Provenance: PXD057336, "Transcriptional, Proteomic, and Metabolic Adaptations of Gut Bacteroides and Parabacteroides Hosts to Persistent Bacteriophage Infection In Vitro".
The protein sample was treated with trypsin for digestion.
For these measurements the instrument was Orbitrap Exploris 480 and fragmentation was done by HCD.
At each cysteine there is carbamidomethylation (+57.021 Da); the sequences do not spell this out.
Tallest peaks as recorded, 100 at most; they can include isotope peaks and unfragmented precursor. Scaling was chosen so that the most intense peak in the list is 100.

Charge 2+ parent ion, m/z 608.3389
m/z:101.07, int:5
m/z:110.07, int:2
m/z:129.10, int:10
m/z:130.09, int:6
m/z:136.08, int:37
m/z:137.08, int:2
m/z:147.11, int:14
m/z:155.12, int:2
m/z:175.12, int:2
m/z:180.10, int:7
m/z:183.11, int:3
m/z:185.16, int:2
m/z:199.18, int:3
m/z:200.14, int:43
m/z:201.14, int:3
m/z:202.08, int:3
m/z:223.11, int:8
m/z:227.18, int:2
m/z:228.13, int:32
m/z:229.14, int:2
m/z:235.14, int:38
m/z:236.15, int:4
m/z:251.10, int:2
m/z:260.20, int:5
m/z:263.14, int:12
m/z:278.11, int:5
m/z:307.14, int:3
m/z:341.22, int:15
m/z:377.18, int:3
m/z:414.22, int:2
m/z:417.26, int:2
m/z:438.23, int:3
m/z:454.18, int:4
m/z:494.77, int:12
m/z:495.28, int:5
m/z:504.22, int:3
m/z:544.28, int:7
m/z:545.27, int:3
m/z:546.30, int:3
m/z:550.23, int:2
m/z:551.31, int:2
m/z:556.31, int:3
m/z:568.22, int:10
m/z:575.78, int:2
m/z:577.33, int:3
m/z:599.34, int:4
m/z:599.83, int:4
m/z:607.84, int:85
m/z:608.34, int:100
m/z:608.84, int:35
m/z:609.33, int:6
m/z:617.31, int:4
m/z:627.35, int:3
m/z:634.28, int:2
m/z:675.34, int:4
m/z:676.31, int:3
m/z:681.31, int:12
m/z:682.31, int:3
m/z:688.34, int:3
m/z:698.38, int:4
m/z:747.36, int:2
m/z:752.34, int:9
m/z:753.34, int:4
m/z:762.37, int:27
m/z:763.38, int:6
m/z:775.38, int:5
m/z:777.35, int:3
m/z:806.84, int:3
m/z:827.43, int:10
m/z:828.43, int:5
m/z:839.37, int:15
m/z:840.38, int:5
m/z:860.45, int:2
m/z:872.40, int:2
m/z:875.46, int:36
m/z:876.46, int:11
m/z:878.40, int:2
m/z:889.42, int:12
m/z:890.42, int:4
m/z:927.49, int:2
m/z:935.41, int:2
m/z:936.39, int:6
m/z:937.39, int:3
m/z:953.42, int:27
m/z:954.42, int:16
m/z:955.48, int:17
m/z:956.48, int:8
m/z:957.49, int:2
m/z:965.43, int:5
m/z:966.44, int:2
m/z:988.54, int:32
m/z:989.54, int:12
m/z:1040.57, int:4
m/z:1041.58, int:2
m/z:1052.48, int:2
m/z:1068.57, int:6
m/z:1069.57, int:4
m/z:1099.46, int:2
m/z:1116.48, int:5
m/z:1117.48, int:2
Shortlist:
  NIILSEENRK, 99%
PTMs: none
Formula: C51H90N16O18
Matched intensity: 30%
Bond coverage: 8 of 9
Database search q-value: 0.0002
Measured neutral mass: 1214.663 Da
Order not shown by the fragments: N8-R9
Matched peaks: 147.11 is y(1), 417.26 is y(3), 546.30 is y(4), 675.34 is y(5), 762.37 is y(6), 875.46 is y(7), 438.23 is y(7)++, 988.54 is y(8), 494.77 is y(8)++, 551.31 is y(9)++, 228.13 is b(2), 341.22 is b(3), 129.10 is y(1)-H2O, 130.09 is y(1)-NH3, 200.14 is a(2), 599.34 is prec-H2O++, 201.14 is a(2) 13C, 229.14 is b(2) 13C, 495.28 is y(8)++ 13C, 763.38 is y(6) 13C, 876.46 is y(7) 13C, 989.54 is y(8) 13C
Further peaks fit a co-eluting peptide: VYNSALNM[Oxidation]CK/2 at m/z 608.28, with 263.14 is b(2), 307.14 is y(2), 377.18 is b(3), 454.18 is y(3), 568.22 is y(4), 681.31 is y(5), 752.34 is y(6), 839.37 is y(7), 953.42 is y(8), 1116.48 is y(9)